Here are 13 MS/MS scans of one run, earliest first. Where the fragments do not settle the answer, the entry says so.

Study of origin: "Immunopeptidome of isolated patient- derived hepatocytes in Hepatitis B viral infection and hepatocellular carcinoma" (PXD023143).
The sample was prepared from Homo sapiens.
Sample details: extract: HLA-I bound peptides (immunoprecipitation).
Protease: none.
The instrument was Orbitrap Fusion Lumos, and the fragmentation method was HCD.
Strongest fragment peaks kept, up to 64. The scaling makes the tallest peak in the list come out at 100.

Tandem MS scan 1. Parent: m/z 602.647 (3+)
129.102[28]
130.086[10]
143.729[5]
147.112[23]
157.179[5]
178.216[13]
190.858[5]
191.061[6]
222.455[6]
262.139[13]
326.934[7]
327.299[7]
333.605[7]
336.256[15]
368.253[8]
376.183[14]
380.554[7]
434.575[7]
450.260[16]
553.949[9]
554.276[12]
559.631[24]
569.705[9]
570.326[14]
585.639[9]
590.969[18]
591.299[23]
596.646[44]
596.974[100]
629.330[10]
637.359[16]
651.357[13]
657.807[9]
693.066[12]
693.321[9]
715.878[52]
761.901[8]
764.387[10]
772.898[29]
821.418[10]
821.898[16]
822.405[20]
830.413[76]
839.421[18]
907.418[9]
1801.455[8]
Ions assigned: 129.10 (y1-H2O); 130.09 (y1-NH3); 147.11 (y1); 262.14 (y2); 376.18 (y3); 450.26 (b7^2+); 559.63 (y14^3+); 596.65 (parent-H2O^3+); 596.97 (parent-NH3^3+); 651.36 (b11^2+); 715.88 (b12^2+); 764.39 (b13-NH3^2+); 772.90 (b13^2+); 821.90 (b14-NH3^2+); 822.41 (b14-NH3^2+ 13C); 830.41 (b14^2+); 907.42 (y8)
Top hit: ERSKRKNPAAYENDK (0.90)
Bonds covered: 6 of 14
Protein match: Cytochrome b-c1 complex subunit 8 (UQCRQ, O14949)
Organism: Homo sapiens

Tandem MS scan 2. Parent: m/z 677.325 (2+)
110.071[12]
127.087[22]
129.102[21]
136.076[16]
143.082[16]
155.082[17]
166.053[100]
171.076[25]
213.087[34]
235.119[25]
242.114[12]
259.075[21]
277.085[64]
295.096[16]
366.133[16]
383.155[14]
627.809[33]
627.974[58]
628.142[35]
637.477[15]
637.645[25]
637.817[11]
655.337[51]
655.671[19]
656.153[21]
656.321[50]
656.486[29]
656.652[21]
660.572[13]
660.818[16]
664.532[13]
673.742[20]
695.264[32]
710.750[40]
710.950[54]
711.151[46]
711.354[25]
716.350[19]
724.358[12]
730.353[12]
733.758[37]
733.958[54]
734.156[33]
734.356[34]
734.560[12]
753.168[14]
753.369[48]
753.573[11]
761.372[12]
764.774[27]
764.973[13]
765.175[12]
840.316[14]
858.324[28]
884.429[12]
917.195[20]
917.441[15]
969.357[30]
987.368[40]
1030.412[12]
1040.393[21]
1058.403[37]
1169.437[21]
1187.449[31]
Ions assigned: nothing assigned
Top hit: no peptide assigned

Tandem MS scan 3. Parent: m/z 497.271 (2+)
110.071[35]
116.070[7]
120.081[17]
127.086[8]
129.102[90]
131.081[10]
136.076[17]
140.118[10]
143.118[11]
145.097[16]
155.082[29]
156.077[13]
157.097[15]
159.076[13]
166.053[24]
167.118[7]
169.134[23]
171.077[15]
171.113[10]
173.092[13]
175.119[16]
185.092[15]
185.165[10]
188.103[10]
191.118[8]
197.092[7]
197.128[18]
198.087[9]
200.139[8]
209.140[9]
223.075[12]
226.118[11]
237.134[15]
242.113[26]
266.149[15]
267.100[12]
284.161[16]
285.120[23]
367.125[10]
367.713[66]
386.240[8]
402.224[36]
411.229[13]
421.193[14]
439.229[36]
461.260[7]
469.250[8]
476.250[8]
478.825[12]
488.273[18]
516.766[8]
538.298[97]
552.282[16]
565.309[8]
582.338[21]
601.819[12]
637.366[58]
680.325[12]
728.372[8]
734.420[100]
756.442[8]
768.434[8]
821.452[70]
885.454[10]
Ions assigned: 136.08 (imm(Y)); 145.10 (a2); 155.08 (b2-H2O); 157.10 (int(SP-CO)); 169.13 (int(PV-CO)); 173.09 (b2); 175.12 (y1); 185.09 (int(SP)); 197.13 (int(PV)); 242.11 (b3-H2O); 266.15 (int(SPV-H2O)); 284.16 (int(SPV)); 367.71 (y6^2+); 402.22 (y7-H2O^2+); 411.23 (y7^2+); 439.23 (y3); 538.30 (y4); 637.37 (y5); 734.42 (y6); 821.45 (y7)
Top hit: ATSPVVYTR (0.98)
Bonds covered: 6 of 8
Protein match: Nuclear pore complex protein Nup153 (NUP153, P49790)
Organism: Homo sapiens

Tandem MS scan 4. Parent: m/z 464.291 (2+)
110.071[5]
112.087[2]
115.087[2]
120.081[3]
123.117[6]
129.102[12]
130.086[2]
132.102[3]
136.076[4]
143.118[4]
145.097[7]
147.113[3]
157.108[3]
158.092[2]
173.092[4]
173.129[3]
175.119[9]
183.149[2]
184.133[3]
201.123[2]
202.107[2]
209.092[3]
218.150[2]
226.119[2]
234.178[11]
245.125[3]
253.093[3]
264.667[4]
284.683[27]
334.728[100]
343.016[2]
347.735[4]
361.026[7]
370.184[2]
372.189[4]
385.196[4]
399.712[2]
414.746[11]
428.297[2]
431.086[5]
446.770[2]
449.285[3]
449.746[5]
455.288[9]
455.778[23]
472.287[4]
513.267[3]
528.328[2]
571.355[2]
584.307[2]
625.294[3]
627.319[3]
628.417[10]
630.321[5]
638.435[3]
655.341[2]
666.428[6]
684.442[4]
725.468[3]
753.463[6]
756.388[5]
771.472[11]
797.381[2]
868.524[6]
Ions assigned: 112.09 (imm(R-NH3)); 157.11 (y1-H2O); 158.09 (y1-NH3); 175.12 (y1); 245.13 (y2-NH3); 455.29 (parent-H2O^2+); 455.78 (parent-NH3^2+); 472.29 (y4); 571.36 (y5); 638.44 (a6); 666.43 (b6); 684.44 (y6); 725.47 (a7); 753.46 (b7); 771.47 (y7)
Top hit: RSIVPISR (0.98)
Bonds covered: 6 of 7
Protein match: Protein XRP2 (RP2, O75695)
Organism: Homo sapiens

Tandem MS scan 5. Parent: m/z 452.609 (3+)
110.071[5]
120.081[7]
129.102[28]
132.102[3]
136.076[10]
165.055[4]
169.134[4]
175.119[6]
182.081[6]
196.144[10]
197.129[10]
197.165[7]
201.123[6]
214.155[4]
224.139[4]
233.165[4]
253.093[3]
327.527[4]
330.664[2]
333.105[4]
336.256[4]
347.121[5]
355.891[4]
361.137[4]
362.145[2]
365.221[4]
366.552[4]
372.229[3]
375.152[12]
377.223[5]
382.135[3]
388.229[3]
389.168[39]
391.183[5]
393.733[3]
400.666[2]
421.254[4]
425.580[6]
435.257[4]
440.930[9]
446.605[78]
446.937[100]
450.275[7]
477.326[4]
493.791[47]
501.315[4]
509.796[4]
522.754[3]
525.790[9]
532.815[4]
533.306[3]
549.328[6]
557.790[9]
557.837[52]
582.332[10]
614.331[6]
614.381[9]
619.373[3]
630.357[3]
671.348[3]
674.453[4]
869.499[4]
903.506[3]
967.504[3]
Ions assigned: 175.12 (y1); 201.12 (int(SL)); 214.16 (a2); 224.14 (b2-H2O); 372.23 (y9^3+); 388.23 (y3); 393.73 (y6^2+); 446.61 (parent-H2O^3+); 446.94 (parent-NH3^3+); 450.28 (y7^2+); 493.79 (y8^2+); 501.32 (y4); 532.82 (b9-H2O^2+); 533.31 (b9-NH3^2+); 549.33 (y9-NH3^2+); 557.84 (y9^2+); 614.38 (y10^2+); 630.36 (y5)
Top hit: QLKSLRELNVR (0.99)
Bonds covered: 9 of 10
Protein match: Leucine-rich repeat and calponin homology domain-containing protein 1 (LRCH1, Q9Y2L9)
Organism: Homo sapiens

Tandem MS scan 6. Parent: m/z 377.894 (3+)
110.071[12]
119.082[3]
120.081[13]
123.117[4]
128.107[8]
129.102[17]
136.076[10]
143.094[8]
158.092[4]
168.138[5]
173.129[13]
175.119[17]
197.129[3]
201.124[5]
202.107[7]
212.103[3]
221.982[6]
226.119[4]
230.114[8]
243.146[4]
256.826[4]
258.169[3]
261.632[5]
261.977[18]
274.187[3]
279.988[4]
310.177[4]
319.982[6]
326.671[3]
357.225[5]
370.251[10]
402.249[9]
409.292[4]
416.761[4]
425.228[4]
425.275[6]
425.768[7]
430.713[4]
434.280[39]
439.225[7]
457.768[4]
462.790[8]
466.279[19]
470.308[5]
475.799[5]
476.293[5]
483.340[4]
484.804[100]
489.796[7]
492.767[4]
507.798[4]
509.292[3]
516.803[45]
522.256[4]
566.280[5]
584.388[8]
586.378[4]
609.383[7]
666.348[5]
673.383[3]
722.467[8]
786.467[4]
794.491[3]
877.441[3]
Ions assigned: 158.09 (y1-NH3); 173.13 (a2); 175.12 (y1); 201.12 (b2); 274.19 (y2); 357.23 (y3-CH4SO); 370.25 (y6-CH4SO^2+); 402.25 (y6^2+); 434.28 (y7-CH4SO^2+); 457.77 (y7-NH3^2+); 466.28 (y7^2+); 470.31 (y4-CH4SO); 484.80 (y8-CH4SO^2+); 507.80 (y8-H2O^2+); 516.80 (y8^2+); 673.38 (y5-NH3); 786.47 (y6-NH3); 794.49 (b7-CH4SO)
Top hit: VTQIRIM[Oxidation]VR (0.95)
Bonds covered: 5 of 8
Protein match: Zinc finger ZZ-type and EF-hand domain-containing protein 1 (ZZEF1, O43149)
Organism: Homo sapiens

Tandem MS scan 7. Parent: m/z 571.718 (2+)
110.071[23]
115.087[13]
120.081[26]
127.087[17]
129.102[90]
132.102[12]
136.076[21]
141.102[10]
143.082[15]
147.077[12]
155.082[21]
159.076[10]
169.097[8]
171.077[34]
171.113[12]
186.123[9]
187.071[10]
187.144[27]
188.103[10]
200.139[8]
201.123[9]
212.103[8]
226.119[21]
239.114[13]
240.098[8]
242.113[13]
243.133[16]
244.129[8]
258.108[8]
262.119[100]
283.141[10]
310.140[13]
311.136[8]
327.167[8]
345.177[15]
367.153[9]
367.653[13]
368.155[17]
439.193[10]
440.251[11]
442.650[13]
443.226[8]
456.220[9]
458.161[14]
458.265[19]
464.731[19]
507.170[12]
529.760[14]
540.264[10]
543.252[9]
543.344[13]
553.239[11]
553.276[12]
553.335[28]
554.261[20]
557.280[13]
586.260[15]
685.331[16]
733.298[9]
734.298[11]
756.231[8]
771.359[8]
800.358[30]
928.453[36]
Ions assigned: nothing assigned
Top hit: unidentified

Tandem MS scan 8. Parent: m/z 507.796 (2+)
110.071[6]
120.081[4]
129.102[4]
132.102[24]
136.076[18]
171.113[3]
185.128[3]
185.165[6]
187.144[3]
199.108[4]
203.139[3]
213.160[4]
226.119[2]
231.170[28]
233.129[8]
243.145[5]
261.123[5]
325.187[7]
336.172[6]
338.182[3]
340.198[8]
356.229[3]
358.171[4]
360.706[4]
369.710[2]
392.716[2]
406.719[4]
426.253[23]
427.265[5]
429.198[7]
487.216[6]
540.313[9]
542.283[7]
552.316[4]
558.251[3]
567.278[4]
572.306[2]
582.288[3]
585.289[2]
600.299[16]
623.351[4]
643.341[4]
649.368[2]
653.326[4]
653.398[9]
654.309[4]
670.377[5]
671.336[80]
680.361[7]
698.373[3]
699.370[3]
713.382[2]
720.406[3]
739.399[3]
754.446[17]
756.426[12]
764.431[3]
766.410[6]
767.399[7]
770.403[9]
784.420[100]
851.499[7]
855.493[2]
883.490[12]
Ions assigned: 132.10 (y1); 185.13 (int(IA)); 213.16 (y2-H2O); 226.12 (b2-NH3); 231.17 (y2); 243.15 (b2); 336.17 (b6^2+); 358.17 (b3); 392.72 (b7^2+); 429.20 (int(DEIA)); 487.22 (b4); 572.31 (a5); 582.29 (b5-H2O); 600.30 (b5); 643.34 (a6); 653.33 (b6-H2O); 654.31 (b6-NH3); 671.34 (b6); 756.43 (a7); 766.41 (b7-H2O); 767.40 (b7-NH3); 784.42 (b7); 855.49 (a8); 883.49 (b8)
Top hit: NKDEIALVL (0.95)
Bonds covered: 7 of 8
Protein match: X-ray repair cross-complementing protein 5 (XRCC5, P13010)
Organism: Homo sapiens

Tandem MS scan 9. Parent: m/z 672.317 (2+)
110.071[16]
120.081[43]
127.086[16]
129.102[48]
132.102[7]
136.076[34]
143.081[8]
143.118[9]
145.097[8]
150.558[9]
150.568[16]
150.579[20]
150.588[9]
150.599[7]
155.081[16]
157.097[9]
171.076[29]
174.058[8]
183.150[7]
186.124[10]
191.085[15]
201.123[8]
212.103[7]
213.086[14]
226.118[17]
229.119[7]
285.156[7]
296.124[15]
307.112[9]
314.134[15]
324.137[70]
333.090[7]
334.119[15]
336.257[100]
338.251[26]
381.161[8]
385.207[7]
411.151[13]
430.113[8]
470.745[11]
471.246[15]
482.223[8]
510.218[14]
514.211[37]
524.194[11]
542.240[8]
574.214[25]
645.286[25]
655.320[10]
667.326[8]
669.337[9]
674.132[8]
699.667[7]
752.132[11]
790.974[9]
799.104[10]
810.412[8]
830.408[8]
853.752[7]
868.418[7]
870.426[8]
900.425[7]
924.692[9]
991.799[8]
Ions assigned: nothing assigned
Top hit: unidentified

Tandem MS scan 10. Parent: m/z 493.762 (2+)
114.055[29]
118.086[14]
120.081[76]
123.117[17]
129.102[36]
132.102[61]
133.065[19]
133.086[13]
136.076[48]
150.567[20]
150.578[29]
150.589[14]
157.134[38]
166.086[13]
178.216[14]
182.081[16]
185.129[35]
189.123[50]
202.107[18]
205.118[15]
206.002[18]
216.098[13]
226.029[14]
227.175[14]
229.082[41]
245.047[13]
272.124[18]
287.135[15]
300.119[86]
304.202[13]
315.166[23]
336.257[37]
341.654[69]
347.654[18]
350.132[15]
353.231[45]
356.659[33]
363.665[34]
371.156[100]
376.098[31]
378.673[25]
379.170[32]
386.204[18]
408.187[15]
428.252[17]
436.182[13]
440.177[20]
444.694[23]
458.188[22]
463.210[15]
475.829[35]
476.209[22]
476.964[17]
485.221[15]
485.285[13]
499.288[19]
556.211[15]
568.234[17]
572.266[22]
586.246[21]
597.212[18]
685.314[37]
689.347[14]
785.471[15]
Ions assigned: 114.06 (b1); 189.12 (y2); 229.08 (b2); 272.12 (a3); 287.14 (int(ASQ)); 300.12 (b3); 315.17 (int(SQV)); 371.16 (b4); 386.20 (int(ASQV)); 428.25 (int(SQVL)); 440.18 (b5-H2O); 458.19 (b5); 568.23 (b6-H2O); 586.25 (b6); 685.31 (b7)
Top hit: [Acetyl]-ADAASQVLLG (0.99)
Bonds covered: 8 of 9
Protein match: Mitochondrial carrier homolog 2 (MTCH2, Q9Y6C9)
Organism: Homo sapiens

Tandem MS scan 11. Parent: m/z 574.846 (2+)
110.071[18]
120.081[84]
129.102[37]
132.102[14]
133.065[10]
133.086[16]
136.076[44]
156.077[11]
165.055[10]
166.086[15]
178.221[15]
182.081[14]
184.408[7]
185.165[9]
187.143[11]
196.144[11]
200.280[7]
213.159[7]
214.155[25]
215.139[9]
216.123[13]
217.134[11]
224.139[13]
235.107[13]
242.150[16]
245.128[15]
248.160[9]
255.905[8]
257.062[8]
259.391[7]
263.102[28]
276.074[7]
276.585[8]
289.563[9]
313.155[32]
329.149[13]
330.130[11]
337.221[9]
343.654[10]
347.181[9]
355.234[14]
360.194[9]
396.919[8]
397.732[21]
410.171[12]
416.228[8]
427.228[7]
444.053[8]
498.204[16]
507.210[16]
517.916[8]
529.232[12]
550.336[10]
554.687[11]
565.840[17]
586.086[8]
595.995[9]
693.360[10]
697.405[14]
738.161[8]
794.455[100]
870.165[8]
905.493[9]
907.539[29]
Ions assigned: 120.08 (imm(F)); 136.08 (imm(Y)); 182.08 (y1); 185.17 (int(LV-CO)); 213.16 (int(LV)); 214.16 (a2); 217.13 (int(PF-CO)); 224.14 (b2-H2O); 242.15 (b2); 245.13 (int(PF)); 337.22 (b3-H2O); 355.23 (b3); 397.73 (y6^2+); 550.34 (y4); 565.84 (parent-H2O^2+); 697.41 (y5); 794.46 (y6); 907.54 (y7)
Top hit: QLLPFLVRY (0.95)
Bonds covered: 5 of 8
Protein match: Neurochondrin (NCDN, Q9UBB6)
Organism: Homo sapiens

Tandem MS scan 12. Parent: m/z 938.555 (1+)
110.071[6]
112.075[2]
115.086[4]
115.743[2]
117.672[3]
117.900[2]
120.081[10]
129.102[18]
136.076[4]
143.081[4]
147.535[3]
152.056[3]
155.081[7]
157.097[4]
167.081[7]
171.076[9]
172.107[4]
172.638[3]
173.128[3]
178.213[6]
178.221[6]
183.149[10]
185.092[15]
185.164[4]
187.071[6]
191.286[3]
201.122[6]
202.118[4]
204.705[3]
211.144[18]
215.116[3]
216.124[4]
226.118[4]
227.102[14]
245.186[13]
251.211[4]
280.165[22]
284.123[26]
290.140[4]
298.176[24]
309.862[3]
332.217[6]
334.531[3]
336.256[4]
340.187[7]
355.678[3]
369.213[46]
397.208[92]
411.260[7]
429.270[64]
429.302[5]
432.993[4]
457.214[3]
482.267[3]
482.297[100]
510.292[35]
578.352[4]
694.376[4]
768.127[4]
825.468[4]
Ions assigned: 183.15 (a2); 211.14 (b2); 245.19 (y2); 280.17 (int(IPS-H2O)); 284.12 (int(PEG)); 298.18 (int(IPS)); 332.22 (y3); 340.19 (b3); 369.21 (a4); 397.21 (b4); 411.26 (y4-H2O); 429.27 (y4); 482.30 (a5); 510.29 (b5); 694.38 (b7); 825.47 (y8)
Top hit: LPEGIPSLL (0.95)
Bonds covered: 7 of 8
Protein match: Microsomal triglyceride transfer protein large subunit (MTTP, P55157)
Organism: Homo sapiens

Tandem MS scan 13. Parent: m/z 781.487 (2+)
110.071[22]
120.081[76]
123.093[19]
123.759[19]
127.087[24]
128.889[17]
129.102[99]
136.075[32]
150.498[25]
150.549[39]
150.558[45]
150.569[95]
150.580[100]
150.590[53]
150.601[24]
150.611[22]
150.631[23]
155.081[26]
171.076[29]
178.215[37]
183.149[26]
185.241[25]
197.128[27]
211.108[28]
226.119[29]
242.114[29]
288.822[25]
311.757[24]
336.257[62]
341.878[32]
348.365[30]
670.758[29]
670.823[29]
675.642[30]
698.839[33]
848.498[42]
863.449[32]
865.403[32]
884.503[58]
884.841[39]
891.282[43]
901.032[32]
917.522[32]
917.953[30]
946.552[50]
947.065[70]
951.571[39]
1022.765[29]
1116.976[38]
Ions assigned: nothing assigned
Top hit: no peptide assigned